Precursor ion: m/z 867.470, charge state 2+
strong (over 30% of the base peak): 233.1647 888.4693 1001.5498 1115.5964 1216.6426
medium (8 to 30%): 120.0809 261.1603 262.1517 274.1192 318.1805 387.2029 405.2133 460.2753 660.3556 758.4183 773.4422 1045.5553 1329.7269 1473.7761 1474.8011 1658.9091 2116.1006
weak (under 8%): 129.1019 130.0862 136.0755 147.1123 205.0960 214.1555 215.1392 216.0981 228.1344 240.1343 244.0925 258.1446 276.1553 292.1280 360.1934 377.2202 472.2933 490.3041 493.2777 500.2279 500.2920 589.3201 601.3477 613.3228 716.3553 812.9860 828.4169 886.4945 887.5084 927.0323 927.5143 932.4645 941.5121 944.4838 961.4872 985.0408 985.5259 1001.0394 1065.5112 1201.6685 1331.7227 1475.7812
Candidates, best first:
1) LFGSITNIDIAEALEK: high, 99%
Modified residues: none
Molecular formula: C78H128N18O26
Theoretical neutral mass: 1732.9247 Da
Bond coverage: 13 of 15
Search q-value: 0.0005
Taxon: Flavobacterium johnsoniae
Residues whose order the peaks leave open: L1-F2, A13-L14
Annotation: 147.1123 [y1 +K] | 276.1553 [y2 +E] | 460.2753 [y4 +AL] | 589.3201 [y5 +E] | 660.3556 [y6 +A] | 773.4422 [y7 +I] | 888.4693 [y8 +D] | 1001.5498 [y9 +I] | 1115.5964 [y10 +N] | 1216.6426 [y11 +T] | 1329.7269 [y12 +I] | 1473.7761 [y14 +GS] | 261.1603 [b2 +LF] | 318.1805 [b3 +G] | 405.2133 [b4 +S] | 961.4872 [b9] | 129.1019 [y1-H2O] | 130.0862 [y1-NH3] | 258.1446 [y2-H2O] | 387.2029 [b4-H2O] | 500.2920 [b5-H2O] | 716.3553 [b7-NH3] | 944.4838 [b9-NH3] | 233.1647 [a2] | 377.2202 [a4] | 205.0960 [internal FG] | 215.1392 [internal IT] | 216.0981 [internal TN] | 228.1344 [internal NI] | 274.1192 [internal FGS-H2O] | 292.1280 [internal FGS] | 120.0809 [F immonium]

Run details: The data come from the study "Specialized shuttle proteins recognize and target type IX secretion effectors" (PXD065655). Derived from Flavobacterium johnsoniae. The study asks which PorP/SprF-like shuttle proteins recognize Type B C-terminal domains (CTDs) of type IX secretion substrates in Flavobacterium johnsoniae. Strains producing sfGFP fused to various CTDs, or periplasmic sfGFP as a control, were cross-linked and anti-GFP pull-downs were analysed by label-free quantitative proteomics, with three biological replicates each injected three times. Sample conditions: strain: CJ1827 (streptomycin-resistant derivative of ATCC 17061); material: cell lysate; medium: Casitone Yeast Extract (CYE); extract: anti-GFP co-immunoprecipitation after DSSO cross-linking. Proteolysis: trypsin. MS instrument: Q Exactive Plus. The peak lists were processed by MaxQuant, which moves fragments of known charge to their 1+ m/z.